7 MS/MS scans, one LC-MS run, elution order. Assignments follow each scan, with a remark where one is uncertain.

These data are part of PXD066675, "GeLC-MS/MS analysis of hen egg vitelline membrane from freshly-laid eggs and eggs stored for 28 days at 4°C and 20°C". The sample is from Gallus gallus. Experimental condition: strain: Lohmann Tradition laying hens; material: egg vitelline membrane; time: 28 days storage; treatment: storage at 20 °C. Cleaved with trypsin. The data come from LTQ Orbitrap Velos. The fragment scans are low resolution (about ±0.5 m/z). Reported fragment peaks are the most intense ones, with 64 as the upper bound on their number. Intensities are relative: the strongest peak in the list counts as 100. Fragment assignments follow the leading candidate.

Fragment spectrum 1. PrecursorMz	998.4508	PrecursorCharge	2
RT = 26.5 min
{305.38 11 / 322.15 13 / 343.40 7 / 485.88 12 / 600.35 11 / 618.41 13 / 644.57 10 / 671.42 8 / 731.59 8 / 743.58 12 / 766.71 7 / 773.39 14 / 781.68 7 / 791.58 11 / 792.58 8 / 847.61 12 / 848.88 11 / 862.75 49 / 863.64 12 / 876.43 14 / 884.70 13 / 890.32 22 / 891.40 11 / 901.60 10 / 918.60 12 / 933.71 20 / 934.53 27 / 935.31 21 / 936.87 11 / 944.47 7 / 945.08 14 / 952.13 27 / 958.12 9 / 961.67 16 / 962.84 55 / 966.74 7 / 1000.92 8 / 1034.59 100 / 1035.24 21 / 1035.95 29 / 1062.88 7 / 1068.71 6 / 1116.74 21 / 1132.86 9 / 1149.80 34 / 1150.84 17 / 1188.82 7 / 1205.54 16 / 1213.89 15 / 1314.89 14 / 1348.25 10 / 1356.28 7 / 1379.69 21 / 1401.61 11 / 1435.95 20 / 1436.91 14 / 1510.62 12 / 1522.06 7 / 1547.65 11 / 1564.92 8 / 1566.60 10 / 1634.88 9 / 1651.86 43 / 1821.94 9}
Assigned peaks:
1034.59,y9
962.84,b10
862.75,y7
1651.86,y16
1149.80,y10
934.53,a10
1116.74,b12-H2O
933.71,y8
1435.95,y14
1150.84,y10+i
1205.54,b13
1436.91,y14+i
322.15,y2
618.41,b6
847.61,b9
863.64,y7+i
600.35,b6-H2O
791.58,y6
305.38,y2-NH3
1821.94,b18
1634.88,y16-NH3
1564.92,y15
1188.82,b13-NH3
944.47,b10-H2O
Likeliest peptide: SEKSQ(+0.98)GGGDDTAANNIQFR
Conf.: 65%
Alternatives: SEKSQGGGDDTAANNIQ(+0.98)FR [10%]
The site of the modification is ambiguous.

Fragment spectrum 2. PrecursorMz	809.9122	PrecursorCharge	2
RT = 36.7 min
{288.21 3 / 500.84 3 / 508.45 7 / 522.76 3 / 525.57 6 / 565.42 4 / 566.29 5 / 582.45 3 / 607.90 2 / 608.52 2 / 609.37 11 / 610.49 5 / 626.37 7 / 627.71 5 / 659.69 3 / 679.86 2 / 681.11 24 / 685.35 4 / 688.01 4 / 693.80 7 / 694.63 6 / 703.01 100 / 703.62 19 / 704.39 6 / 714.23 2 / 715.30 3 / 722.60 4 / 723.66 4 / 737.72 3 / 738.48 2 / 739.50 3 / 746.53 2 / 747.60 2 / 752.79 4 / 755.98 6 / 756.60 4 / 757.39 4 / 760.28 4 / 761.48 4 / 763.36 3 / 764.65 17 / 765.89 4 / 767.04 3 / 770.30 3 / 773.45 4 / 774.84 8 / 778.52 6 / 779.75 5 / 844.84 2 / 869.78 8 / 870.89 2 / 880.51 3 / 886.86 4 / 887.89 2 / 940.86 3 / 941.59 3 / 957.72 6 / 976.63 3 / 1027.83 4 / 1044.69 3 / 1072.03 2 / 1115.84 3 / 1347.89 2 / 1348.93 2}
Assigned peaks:
703.01,y12^2
609.37,y5-NH3
869.78,y7-NH3
626.37,y5
508.45,y4-NH3
957.72,y8
525.57,y4
610.49,y5-NH3+i
722.60,y6-NH3
880.51,b8
1044.69,y9
739.50,y6
1347.89,b12
870.89,y7-NH3+i
1348.93,b12+i
Likeliest peptide: VDD(+57.02)TSSAFITPRPR
Conf.: 70%

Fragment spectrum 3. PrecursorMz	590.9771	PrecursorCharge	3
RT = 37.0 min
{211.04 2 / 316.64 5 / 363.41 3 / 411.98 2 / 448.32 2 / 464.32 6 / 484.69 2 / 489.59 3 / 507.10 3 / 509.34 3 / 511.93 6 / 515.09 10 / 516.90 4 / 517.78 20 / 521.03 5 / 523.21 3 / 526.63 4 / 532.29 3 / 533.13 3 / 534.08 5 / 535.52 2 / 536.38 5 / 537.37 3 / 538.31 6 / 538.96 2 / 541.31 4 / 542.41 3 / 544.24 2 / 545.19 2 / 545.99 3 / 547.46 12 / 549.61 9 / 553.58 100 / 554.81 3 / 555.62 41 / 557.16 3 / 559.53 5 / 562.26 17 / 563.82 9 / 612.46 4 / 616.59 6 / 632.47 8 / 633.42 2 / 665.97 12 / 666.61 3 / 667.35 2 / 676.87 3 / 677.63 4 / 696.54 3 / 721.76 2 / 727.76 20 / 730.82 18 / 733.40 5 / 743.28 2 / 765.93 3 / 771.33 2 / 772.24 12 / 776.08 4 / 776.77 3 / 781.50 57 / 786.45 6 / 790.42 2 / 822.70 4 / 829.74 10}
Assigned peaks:
553.58,y15^3
730.82,y13^2
665.97,y12^2
772.24,y14-H2O^2 or y14-NH3^2
547.46,y15-H2O^3
829.74,y15^2
515.09,y14-H2O^3
632.47,y6
464.32,y4
633.42,y6+i
Likeliest peptide: LPTEVRP(+15.99)GLC(+57.02)PATSTR
Conf.: 60%

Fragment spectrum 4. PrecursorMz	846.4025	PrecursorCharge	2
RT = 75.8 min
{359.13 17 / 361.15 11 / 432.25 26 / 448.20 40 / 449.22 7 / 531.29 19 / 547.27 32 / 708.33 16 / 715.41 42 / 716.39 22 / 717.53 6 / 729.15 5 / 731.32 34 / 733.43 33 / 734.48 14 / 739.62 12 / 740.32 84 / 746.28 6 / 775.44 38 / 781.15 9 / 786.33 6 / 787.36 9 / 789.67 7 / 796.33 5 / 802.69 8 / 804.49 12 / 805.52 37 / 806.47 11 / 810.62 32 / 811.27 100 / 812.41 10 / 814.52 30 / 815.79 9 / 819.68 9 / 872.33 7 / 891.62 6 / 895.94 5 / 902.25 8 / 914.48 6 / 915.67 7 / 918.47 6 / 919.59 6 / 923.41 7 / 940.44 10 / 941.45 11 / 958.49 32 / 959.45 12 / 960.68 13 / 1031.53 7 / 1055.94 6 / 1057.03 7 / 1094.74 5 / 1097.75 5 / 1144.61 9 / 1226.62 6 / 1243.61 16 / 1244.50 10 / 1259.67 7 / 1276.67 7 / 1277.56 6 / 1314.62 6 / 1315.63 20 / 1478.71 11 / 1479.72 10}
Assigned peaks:
740.32,y13^2
715.41,y5-H2O
448.20,y3
731.32,y13-H2O^2
733.43,y5
547.27,y4
1315.63,b13
359.13,y2-H2O
734.48,y5+i
959.45,b10
804.49,y6
941.45,b10-H2O
787.36,y6-NH3
449.22,y3+i
1259.67,y11-H2O
1031.53,y8-H2O
1226.62,b12-H2O
786.33,y6-H2O
918.47,y7
746.28,a8
Likeliest peptide: IVSDGNGMNAWVAW(+15.99)R
Conf.: 45%
Alternatives: IVSDGNGMNAW(+15.99)VAWR [25%]
The site of the modification is ambiguous.

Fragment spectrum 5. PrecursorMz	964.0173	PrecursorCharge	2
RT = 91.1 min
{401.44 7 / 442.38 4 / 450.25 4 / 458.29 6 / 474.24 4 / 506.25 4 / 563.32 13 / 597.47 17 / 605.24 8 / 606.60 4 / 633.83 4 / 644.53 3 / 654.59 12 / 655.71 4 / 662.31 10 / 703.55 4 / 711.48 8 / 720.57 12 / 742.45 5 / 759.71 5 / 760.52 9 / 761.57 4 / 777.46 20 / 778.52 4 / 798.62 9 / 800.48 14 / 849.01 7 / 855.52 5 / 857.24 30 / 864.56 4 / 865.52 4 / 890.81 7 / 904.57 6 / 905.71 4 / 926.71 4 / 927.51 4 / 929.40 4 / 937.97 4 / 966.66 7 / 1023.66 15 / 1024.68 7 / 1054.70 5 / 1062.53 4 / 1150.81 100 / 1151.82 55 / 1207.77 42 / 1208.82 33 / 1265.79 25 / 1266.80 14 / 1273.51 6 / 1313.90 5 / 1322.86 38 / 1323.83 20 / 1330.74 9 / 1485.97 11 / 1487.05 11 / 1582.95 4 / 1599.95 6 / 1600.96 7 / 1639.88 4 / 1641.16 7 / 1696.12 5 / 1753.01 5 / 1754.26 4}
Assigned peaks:
1150.81,y11
1151.82,y11+i
1322.86,y12
857.24,y15^2
1323.83,y12+i
777.46,b6
597.47,y5
800.48,y14^2
1487.05,y13+i
1485.97,y13
662.31,y12^2
1330.74,b12
798.62,y7
760.52,b6-NH3
711.48,y6
966.66,y9
401.44,y3
1599.95,y14
1753.01,b16
778.52,b6+i
1639.88,b15
442.38,b4
1582.95,y14-NH3
761.57,b6-NH3+i
Likeliest peptide: TLINYD(+57.02)PSPASNPVIIR
Conf.: 40%

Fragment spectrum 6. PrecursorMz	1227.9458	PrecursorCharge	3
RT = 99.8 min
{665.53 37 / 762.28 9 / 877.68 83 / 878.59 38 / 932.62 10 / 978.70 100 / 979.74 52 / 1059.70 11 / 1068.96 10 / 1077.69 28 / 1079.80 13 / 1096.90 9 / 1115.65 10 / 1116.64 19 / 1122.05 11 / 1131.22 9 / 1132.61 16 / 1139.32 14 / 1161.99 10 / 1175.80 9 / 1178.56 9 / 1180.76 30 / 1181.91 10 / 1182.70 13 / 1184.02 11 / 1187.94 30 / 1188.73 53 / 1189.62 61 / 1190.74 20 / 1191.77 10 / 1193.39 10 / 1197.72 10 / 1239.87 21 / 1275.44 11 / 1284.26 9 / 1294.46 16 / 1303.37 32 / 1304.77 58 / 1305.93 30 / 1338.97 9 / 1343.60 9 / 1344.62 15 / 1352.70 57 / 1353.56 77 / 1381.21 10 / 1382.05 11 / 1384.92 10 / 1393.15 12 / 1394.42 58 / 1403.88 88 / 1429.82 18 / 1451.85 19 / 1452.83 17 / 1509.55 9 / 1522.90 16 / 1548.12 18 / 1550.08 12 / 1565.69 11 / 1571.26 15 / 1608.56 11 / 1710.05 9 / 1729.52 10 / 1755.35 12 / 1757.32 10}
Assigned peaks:
978.70,y8
1403.88,y12
877.68,y7
1189.62,b23^2
1304.77,y11
1394.42,b27-H2O^2
1352.70,b26^2
1188.73,y10-NH3
979.74,y8+i
878.59,y7+i
665.53,y5
1303.37,b25^2
1305.93,y11+i
1180.76,b23-H2O^2
1077.69,y9
1451.85,b14 or b28^2
1548.12,y14
1522.90,b15
1132.61,b11
1294.46,b25-H2O^2
1182.70,y33^3
1729.52,y32^2
1115.65,b11-NH3 or b32^3
932.62,b9
762.28,b15^2 or y21-H2O^3
1509.55,b29^2
1096.90,b21^2
1131.22,b22-H2O^2
Likeliest peptide: HSSLNAAHNTVTFAAGLH(+15.99)EC(+57.02)GSVVQVTPDTLIYR
Conf.: 30%

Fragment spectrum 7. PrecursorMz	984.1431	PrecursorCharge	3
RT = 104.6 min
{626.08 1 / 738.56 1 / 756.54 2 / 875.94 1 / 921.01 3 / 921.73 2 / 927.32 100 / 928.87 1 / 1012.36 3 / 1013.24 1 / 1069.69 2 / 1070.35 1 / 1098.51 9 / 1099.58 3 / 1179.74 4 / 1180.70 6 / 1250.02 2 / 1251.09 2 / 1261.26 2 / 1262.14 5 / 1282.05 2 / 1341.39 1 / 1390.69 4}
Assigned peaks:
1098.51,y20^2
1179.74,y21^2
921.01,y24-H2O^3
Likeliest peptide: ATPC(+57.02)YYGNTATVQ(+0.98)C(+57.02)LPEGHFVLVVPR
Conf.: 50%
Alternatives: ATPC(+57.02)YYGN(+0.98)TATVQC(+57.02)LPEGHFVLVVPR [10%]
The site of the modification is ambiguous.